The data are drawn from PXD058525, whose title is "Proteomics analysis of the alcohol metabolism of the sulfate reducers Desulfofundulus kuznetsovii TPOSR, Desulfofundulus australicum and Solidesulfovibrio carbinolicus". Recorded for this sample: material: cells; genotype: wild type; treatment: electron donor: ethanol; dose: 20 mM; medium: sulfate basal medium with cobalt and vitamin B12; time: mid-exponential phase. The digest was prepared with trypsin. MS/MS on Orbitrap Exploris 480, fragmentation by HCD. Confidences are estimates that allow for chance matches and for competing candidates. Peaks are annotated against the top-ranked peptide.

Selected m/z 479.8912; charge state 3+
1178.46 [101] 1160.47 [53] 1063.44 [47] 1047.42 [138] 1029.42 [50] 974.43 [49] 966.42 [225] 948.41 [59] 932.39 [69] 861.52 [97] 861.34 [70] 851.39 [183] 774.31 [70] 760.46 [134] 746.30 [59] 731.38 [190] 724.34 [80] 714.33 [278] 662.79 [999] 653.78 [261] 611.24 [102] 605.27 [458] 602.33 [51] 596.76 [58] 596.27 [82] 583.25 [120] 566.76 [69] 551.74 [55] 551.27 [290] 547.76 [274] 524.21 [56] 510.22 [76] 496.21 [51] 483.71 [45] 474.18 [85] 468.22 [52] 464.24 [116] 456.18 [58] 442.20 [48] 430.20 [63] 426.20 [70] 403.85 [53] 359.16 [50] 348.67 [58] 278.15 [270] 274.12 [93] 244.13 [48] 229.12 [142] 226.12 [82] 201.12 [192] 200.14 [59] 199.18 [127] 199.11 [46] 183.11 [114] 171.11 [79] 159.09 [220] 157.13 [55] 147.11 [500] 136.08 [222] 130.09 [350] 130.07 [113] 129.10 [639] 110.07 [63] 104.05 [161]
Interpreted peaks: y(1)+ +K (147.11), y(2)+ +M (278.15), y(3)+ +W (464.24), y(4)+ +S (551.27), y(5)+ +Y (714.33), y(6)+ +H (851.39), y(6)++ (426.20), y(7)+ +D (966.42), y(7)++ (483.71), y(8)++ +K (547.76), y(9)++ +D (605.27), y(9)+++ (403.85), y(10)++ +D (662.79), y(10)+++ (442.20), b(2)+ +LD (229.12), b(6)+ (724.34), b(8)+ +YS (974.43), y(1)-H2O+ (129.10), y(1)-NH3+ (130.09), y(7)-H2O+ (948.41), y(9)-H2O++ (596.27), y(9)-NH3++ (596.76), y(10)-H2O++ (653.78), a(2)+ (201.12), int. DK (244.13), int. SW (274.12), int. DDK (359.16), int. DKDH (496.21), immonium M (104.05), immonium H (110.07), immonium Y (136.08), immonium W (159.09)
Best match: LDDKDHYSWMK [confident, 99%]
PTMs: none; Chemical formula: C64H92N16O20S; Theoretical neutral mass: 1436.6395 Da; Share of listed intensity explained: 72%; Cleavages seen: 10 of 10